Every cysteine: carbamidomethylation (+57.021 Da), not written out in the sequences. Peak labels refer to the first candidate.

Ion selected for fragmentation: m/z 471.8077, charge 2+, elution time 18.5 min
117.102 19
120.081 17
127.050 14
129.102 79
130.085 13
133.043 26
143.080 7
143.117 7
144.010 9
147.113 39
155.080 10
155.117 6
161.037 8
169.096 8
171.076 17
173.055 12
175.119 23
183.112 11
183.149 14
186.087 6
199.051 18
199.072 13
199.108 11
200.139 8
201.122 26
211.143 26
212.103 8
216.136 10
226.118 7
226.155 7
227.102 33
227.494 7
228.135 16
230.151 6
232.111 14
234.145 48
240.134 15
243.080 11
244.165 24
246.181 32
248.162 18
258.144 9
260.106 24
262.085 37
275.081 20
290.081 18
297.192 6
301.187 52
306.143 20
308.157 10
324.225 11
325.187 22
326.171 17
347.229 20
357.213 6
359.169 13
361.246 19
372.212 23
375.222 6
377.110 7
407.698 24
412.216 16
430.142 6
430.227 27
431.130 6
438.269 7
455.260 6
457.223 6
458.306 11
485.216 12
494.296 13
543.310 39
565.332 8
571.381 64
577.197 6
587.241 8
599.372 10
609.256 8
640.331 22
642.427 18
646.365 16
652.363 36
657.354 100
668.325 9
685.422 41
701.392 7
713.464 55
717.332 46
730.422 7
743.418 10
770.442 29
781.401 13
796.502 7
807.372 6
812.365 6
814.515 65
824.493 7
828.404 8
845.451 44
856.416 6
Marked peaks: y1 +R at 175.119 | y4 +VAL at 458.306 | y6 +AL at 642.427 | y7 +A at 713.464 | y8 +T at 814.515 | b2 +KT at 230.151 | b3 +A at 301.187 | y8-H2O at 796.502
Suggested sequence: KTAALVALR - 90%
Mods: none | Formula: C42H79N13O11 | Monoisotopic mass: 941.6022 Da | Explained intensity: 13% | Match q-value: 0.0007 | Residues whose order the peaks leave open: A4-L5, V6-L8
Likely co-fragmented peptide: CESAFLSK, charge 2, m/z 471.22; its peaks: y1 at 147.113 | y2 at 234.145 | b2 at 290.081 | y3 at 347.229 | b3 at 377.110 | y4 at 494.296 | y5 at 565.332 | y6 at 652.363

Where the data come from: The analysed material came from Bos taurus. Proteolytic enzyme: trypsin. The peptide ions were fragmented by HCD; the mass spectrometer was Q Exactive HF.